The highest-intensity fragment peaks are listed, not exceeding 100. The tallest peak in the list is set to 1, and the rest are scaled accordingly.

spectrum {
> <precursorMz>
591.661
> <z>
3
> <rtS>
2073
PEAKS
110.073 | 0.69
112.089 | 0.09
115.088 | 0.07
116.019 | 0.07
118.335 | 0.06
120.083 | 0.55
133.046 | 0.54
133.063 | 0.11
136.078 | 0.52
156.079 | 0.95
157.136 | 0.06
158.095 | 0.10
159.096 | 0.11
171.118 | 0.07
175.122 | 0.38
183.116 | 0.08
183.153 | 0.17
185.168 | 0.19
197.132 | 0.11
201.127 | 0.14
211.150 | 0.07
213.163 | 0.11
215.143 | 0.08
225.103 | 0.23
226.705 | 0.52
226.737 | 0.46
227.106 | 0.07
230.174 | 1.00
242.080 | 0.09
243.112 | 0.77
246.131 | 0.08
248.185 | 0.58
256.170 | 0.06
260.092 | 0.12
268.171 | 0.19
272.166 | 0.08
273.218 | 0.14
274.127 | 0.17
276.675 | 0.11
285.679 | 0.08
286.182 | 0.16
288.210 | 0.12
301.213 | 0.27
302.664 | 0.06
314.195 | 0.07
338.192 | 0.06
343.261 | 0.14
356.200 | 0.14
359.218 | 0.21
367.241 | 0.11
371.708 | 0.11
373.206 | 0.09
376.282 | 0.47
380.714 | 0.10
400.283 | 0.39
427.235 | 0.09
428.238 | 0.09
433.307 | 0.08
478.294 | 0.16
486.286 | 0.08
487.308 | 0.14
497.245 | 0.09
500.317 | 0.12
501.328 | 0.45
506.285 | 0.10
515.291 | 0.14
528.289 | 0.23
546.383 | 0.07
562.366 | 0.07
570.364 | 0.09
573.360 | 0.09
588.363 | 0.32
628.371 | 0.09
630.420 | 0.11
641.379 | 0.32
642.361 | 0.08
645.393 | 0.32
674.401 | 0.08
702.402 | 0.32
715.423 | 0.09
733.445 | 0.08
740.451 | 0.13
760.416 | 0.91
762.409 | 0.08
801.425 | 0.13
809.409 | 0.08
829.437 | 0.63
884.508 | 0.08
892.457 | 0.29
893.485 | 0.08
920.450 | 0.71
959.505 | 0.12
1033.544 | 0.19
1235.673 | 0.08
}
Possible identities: {"(tmt)-AVTSGDC(cam)LVITALSH": 0.99}
Explained intensity: 50%; Bonds covered: 14 of 14; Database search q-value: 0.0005; Measured neutral mass: 1771.961 Da; Termini: one end was not made by the enzyme; Order not shown by the fragments: none
Peak labels: 110.073 = imm(H), 133.046 = imm(C(cam)), 156.079 = y1, 225.103 = y2-H2O, 230.174 = tag ion, 242.080 = int. SGD-H2O, 243.112 = y2, 260.092 = int. SGD, 268.171 = int. ITA-H2O, 272.166 = int. ALS, 273.218 = a1, 286.182 = int. ITA, 301.213 = b1, 338.192 = y3-H2O, 356.200 = y3, 400.283 = b2, 427.235 = y4, 486.286 = int. C(cam)LVI, 501.328 = b3, 528.289 = y5, 570.364 = b4-H2O, 588.363 = b4, 641.379 = y6, 645.393 = b5, 740.451 = y7, 760.416 = b6, 892.457 = a7, 920.450 = b7, 1033.544 = b8

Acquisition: The sample was obtained from Arabidopsis thaliana. The study compares the proteome response to endoplasmic reticulum stress, induced by tunicamycin, in seedlings of two Arabidopsis ecotypes (Col and Ler) differing in stress sensitivity, with a bzip28 bzip60 double mutant in the Col background as a further control. Untreated and treated seedlings were analysed in three biological replicates using TMT isobaric labelling, so each run holds a mix of conditions. Whole 9-day-old seedlings treated 12 h with 5 µg/mL tunicamycin or untreated; urea lysis, TCA precipitation, trypsin digestion, TMT labelling, high-pH reverse-phase fractionation, nanoLC-MS/MS on Q Exactive Plus. Experimental condition: material: whole seedlings. Proteolytic enzyme: trypsin. The fragmentation method was HCD.